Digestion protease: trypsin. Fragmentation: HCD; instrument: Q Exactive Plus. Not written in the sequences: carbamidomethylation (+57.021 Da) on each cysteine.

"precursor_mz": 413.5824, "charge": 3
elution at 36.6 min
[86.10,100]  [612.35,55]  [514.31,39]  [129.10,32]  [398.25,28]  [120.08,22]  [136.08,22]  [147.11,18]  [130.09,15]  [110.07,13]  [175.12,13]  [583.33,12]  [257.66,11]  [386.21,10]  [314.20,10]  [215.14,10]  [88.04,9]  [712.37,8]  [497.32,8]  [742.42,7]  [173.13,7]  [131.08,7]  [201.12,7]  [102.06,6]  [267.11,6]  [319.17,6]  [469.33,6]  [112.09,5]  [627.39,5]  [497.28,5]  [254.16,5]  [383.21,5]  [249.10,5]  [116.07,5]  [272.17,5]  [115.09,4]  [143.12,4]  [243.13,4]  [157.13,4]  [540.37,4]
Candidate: RDQLVLPRGGK (0.90)
Mods: none
Monoisotopic mass: 1237.7255 Da
Precursor error: -0.1 ppm
Bond coverage: 4 of 10
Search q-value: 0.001
Neutral mass: 1237.725 Da
Residues the ladder does not order: R1-V5, P7-R8
Annotation: 147.11 [y1+]; 131.08 [y3++]; 514.31 [y5+]; 257.66 [y5++]; 627.39 [y6+]; 314.20 [y6++]; 612.35 [b5+]; 129.10 [y1-H2O+]; 130.09 [y1-NH3+]; 497.28 [y5-NH3+]; 254.16 [int. PR]; 86.10 [L/I immonium]; 88.04 [D immonium]; 112.09 [R-NH3 immonium]